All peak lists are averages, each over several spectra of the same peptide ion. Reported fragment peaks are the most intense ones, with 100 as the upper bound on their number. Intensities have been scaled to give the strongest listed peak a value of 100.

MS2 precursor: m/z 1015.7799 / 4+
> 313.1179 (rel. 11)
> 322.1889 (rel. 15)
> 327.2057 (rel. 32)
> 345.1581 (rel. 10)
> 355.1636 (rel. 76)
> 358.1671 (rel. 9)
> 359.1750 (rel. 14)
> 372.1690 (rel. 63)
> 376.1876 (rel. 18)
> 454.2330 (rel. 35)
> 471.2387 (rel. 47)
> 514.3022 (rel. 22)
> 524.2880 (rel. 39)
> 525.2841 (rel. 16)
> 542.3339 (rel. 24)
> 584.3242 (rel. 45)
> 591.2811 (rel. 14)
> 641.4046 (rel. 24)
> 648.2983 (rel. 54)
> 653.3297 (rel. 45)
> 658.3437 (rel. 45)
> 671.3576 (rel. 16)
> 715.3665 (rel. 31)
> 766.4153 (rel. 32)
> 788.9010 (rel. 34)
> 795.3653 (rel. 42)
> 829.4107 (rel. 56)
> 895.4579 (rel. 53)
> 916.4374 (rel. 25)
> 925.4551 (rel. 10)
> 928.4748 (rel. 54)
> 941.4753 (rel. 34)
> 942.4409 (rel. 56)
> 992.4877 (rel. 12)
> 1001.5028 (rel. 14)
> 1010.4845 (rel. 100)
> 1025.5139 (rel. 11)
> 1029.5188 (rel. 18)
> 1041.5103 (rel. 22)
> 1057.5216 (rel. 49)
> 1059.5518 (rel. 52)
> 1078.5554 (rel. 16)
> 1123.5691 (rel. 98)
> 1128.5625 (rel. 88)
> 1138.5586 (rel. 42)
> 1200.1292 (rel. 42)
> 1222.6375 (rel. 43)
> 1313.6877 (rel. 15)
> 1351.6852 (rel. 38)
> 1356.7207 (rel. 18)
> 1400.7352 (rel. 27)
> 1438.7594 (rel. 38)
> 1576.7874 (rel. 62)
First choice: ALAAMGPAFQQVYSLLPTLLHYHHPLMPGYLDGNVPK, probability 0.60
Matched peaks:
m/z 327.21: b4
m/z 514.30: y5
m/z 829.41: y15-NH3++
m/z 1059.55: y10
m/z 1200.13: y21++
m/z 1356.72: y24++
m/z 1400.74: y13

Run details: Derived from Escherichia coli. Fragmentation by HCD.